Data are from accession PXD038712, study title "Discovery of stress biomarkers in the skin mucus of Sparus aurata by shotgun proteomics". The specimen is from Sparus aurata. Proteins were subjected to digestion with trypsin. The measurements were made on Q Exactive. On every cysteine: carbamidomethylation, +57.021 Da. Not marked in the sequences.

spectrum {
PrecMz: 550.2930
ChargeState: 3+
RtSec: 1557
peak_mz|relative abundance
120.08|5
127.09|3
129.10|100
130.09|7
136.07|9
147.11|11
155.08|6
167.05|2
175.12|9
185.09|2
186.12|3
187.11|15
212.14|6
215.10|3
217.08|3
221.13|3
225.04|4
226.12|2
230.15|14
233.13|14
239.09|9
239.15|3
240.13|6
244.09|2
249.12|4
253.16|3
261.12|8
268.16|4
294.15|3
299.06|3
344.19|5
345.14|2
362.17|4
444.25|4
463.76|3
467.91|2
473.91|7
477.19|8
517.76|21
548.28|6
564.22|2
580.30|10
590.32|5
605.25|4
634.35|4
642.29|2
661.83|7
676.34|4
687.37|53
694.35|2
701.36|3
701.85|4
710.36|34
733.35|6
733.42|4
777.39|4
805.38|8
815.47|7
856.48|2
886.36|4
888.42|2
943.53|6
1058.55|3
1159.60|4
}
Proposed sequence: TKPYTDQKPGTSGLR (confidence 0.99)
Calculated monoisotopic mass: 1647.8580 Da; Matched intensity: 41%; Backbone bonds with an ion: 9 of 14; From protein: Phosphoglucomutase 1 (efcab7, A0A671W698); Residues: 69-83; Taxon: Sparus aurata
Interpreted peaks: 136.07 Imm-Y | 175.12 y1 | 212.14 b2-H2O | 230.15 b2 | 344.19 y7++ | 345.14 int TDQ | 362.17 int PYT | 463.76 y9-NH3++ | 473.91 y13+++ | 477.19 int PYTD | 580.30 y11++ | 590.32 y6 | 605.25 int PYTDQ | 661.83 y12++ | 687.37 y7 | 701.36 y13-H2O++ | 701.85 y13-NH3++ | 710.36 y13++ | 733.35 int PYTDQK | 815.47 y8 | 943.53 y9 | 1058.55 y10 | 1159.60 y11